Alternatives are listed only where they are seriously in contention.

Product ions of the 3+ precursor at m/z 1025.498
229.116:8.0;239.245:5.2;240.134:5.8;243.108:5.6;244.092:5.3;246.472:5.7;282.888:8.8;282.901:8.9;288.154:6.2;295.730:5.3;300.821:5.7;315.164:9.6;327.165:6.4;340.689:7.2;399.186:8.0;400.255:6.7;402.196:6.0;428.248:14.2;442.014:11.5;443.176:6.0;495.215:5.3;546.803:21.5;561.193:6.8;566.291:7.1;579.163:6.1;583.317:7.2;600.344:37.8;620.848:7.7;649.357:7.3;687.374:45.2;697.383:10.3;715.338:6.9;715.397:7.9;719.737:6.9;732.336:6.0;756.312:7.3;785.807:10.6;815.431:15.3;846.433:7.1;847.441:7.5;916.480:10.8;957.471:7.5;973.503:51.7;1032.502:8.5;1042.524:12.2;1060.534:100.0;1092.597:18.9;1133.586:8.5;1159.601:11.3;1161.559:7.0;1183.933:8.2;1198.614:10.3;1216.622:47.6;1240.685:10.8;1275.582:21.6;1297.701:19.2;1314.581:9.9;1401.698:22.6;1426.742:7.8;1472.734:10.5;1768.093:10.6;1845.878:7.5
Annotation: 600.344 y5 | 687.374 y6 +S | 815.431 y7 +Q | 916.480 y8 +T | 973.503 y9 +G | 1060.534 y10 +S | 1159.601 y11 +V | 1216.622 y12 +G | 1401.698 y14 +GQ | 1472.734 y15 +A | 315.164 b4 | 428.248 b5 +L | 715.397 b8 +SSL | 846.433 b9 +M | 1032.502 b11 +DA | 1275.582 b13 +QD | 583.317 y5-NH3 | 1042.524 y10-H2O | 1198.614 y12-H2O | 240.134 b3-H2O | 697.383 b8-H2O | 400.255 a5 | 243.108 internal GQG | 244.092 internal QD | 288.154 internal LSS | 399.186 internal PTEA | 443.176 internal DPTE | 847.441 b9 13C
What it could be: {"SGLGLSSLMDAQDPTEAGQGVSGTQSPSQLR": "secure, 99%"}
Modifications: none
Elemental formula: C125H208N38O50S
Intensity explained: 64%
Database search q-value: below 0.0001
Observed mass: 3073.472 Da

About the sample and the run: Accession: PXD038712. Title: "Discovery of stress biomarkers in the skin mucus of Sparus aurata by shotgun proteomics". The biological source of the sample is Sparus aurata. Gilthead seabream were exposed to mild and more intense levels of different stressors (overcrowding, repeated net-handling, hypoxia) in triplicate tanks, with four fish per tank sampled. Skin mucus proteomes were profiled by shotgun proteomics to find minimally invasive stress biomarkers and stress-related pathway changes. Skin mucus diluted, solubilised with DTT/EDTA buffer, cleaned up with a 2D clean-up kit, SP3 preparation, trypsin/LysC digestion; nanoLC C18 (50 cm) on Q Exactive, positive DDA top-10 HCD. Recorded for this sample: material: skin mucus; treatment: hypoxia. The sample was digested using trypsin. The instrument in this experiment was Q Exactive.